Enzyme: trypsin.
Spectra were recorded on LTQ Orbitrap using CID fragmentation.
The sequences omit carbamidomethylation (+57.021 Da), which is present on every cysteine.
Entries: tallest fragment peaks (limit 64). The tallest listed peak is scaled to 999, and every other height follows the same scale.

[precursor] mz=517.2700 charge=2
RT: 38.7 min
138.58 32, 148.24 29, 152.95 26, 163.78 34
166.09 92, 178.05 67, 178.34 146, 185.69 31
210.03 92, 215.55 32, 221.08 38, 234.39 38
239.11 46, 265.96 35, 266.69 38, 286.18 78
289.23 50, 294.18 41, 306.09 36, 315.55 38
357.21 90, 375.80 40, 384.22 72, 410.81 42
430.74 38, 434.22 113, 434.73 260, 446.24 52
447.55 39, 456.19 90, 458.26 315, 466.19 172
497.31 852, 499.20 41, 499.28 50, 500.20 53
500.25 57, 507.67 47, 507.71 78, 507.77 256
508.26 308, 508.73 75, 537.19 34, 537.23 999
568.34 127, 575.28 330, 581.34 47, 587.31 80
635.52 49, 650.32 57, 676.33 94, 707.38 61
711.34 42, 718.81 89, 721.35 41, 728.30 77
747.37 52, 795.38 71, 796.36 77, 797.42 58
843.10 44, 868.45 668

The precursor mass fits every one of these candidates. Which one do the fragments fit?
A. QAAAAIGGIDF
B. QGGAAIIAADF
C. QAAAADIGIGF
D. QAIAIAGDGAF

Option D. b and y ions matched in the spectrum: 2 for A, 2 for B, 2 for C and 10 for D.

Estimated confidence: secure, 98%
Ion assignments: 166.09 [y1], 384.22 [b4], 466.19 [y5], 497.31 [b5], 508.26 [prec-H2O++], 537.23 [y6], 568.34 [b6], 650.32 [y7], 721.35 [y8], 797.42 [b9], 868.45 [b10]